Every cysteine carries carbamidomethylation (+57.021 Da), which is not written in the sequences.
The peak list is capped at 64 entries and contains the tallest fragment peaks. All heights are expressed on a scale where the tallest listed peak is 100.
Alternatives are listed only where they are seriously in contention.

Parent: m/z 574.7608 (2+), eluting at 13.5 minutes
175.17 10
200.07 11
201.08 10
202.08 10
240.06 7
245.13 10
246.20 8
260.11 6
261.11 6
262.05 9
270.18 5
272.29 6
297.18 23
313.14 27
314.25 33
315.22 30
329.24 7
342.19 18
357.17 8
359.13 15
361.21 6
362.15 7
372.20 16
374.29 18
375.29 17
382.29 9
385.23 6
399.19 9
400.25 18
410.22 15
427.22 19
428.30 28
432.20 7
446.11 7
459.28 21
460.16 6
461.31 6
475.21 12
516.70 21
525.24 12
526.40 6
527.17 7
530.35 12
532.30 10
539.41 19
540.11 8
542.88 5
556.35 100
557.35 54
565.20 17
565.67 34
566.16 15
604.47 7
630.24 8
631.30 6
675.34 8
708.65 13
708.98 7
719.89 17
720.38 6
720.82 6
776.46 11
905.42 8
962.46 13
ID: VSGDDAETQAR, 0.99
Modified residues: none
Calculated mass: 1147.5105 Da
Precursor mass error: -3.0 ppm
Intensity explained: 17%
Bonds covered: 9 of 10
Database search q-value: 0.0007
From protein: Calponin-homology (CH) domain-containing protein (AB1Y20_021198, A0AB34JJ08)
Measured neutral mass: 1147.507 Da
Peak labels: 175.17 (y1); 357.17 (y3-NH3); 359.13 (b4); 374.29 (y3); 446.11 (a5); 475.21 (y4); 525.24 (y10++); 527.17 (b6-H2O); 565.67 (parent-H2O++); 604.47 (y5); 675.34 (y6); 905.42 (y8); 962.46 (y9)

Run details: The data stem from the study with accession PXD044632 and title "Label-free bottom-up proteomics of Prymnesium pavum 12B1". In terms of species, the sample is from Prymnesium parvum. Protease used: trypsin. The mass spectrometer used was Orbitrap Fusion, with CID as the fragmentation method. Expect fragment mass errors of up to 0.5 m/z.